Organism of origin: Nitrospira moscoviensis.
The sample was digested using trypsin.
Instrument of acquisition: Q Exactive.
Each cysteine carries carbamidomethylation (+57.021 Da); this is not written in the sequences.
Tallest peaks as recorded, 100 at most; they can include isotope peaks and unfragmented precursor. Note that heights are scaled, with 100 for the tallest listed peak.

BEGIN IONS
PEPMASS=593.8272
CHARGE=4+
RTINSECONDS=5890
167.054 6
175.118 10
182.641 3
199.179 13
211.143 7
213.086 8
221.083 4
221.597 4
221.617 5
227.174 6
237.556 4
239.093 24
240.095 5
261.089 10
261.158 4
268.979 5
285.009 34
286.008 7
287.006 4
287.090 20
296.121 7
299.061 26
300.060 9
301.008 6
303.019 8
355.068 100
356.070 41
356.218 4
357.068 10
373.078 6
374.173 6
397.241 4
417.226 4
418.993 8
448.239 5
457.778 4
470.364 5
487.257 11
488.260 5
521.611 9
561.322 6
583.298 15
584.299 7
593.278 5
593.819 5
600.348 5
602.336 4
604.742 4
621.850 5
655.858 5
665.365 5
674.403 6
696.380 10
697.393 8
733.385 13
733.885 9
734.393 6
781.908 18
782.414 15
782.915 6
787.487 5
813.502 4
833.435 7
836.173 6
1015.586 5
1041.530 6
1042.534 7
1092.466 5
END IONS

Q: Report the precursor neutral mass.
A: First m/z − 1.00728, then × 4: 2371.280 Da.

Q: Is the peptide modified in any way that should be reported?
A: No, none.

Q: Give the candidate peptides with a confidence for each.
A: {"ILMEIPLPPDLVAHHIFFNR": "99%"}

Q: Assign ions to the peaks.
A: 175.118 = y1, 583.298 = y4, 696.380 = y5, 833.435 = y6, 417.226 = y6^2+, 1041.530 = y8, 733.385 = y12^2+, 781.908 = y13^2+, 521.611 = y13^3+, 227.174 = b2, 487.257 = b4, 600.348 = b5, 697.393 = b6, 199.179 = a2, 374.173 = int. LME, 488.260 = b4 isotope, 584.299 = y4 isotope, 733.885 = y12^2+ isotope, 734.393 = y12^2+ 2nd isotope, 782.414 = y13^2+ isotope, 782.915 = y13^2+ 2nd isotope, 1042.534 = y8 isotope

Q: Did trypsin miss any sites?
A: None.

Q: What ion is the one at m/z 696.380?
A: m/z 696.380: y5, the last 5 residues (IFFNR), charge 1+.